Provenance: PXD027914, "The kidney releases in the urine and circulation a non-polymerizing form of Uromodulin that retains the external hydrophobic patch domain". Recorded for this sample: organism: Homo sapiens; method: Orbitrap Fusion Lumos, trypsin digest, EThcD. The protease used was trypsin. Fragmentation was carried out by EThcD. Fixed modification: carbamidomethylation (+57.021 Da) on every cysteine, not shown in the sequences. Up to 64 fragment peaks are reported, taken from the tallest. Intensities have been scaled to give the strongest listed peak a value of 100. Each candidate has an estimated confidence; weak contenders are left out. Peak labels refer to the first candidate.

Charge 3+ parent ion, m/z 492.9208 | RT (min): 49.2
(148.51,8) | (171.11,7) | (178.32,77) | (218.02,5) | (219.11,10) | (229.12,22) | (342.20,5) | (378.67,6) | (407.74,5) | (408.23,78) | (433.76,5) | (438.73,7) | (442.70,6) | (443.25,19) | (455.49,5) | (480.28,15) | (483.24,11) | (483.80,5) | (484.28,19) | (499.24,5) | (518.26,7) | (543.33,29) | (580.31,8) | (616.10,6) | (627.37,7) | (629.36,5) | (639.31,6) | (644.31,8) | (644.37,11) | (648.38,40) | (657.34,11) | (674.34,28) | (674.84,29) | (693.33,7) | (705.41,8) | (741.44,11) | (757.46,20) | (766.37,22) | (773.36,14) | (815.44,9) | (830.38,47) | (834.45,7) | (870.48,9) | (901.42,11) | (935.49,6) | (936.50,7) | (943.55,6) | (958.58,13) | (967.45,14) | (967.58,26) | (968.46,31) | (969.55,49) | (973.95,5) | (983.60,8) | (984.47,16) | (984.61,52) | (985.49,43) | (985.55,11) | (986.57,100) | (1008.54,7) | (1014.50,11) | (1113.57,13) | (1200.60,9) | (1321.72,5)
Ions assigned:
480.28 → y4
1008.54 → y10
657.34 → y13++ +AHP
648.38 → z6
705.41 → z7 +G
834.45 → z8 +E
935.49 → z9 +T
378.67 → b7++
442.70 → b9++ +GA
499.24 → b10++ +I
644.31 → c6
773.36 → c7 +E
830.38 → c8 +G
901.42 → c9 +A
1014.50 → c10 +I
1113.57 → c11 +V
1200.60 → c12 +S
674.34 → c13++ +F
674.84 → c13++ 13C
936.50 → z9 13C
Best candidate: YAHPGTEGAIVSFK (99%)
Elemental formula: C68H101N17O20; Monoisotopic mass: 1475.7409 Da; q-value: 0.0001; Stretches of unproven order: A2-P4